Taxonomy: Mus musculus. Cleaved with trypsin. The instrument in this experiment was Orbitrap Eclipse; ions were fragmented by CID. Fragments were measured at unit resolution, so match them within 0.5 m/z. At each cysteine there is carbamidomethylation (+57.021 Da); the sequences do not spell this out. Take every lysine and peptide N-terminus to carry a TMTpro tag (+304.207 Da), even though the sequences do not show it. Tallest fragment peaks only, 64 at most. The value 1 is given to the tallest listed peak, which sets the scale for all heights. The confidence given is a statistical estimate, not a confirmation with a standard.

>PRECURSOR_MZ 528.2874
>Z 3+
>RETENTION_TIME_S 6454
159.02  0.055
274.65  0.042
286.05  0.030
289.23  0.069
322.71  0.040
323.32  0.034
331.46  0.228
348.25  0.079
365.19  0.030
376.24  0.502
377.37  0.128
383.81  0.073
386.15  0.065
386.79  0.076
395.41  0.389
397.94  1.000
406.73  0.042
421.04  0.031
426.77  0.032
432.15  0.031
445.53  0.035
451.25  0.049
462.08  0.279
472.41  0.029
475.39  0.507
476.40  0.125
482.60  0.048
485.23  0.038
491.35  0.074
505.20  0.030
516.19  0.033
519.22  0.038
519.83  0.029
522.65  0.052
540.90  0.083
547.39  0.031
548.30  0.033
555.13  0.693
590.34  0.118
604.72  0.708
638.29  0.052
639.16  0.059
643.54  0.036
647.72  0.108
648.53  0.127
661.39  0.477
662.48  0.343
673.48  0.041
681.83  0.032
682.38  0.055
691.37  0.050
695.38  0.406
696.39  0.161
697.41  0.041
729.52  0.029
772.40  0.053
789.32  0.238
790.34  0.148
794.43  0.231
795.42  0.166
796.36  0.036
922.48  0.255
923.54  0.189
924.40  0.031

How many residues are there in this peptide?
A total of 10 residues.

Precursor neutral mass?
Take the m/z, subtract 1.00728, multiply what remains by 3, and you get 1581.840 Da.

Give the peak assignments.
289.23 (y2+) | 376.24 (y3+) | 475.39 (y4+) | 661.39 (y5+) | 331.46 (y5++) | 789.32 (y6+) | 395.41 (y6++) | 491.35 (b1+) | 638.29 (b2+) | 695.38 (b3+) | 794.43 (b4+) | 397.94 (b4++) | 922.48 (b5+) | 462.08 (b5++) | 555.13 (b6++) | 604.72 (b7++) | 647.72 (b8++) | 772.40 (y6-NH3+) | 159.02 (immonium W) | 377.37 (y3+ isotope) | 476.40 (y4+ isotope) | 696.39 (b3+ isotope) | 790.34 (y6+ isotope) | 923.54 (b5+ isotope)

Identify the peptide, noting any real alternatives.
WFGVQWVSNR
Estimated confidence: 0.99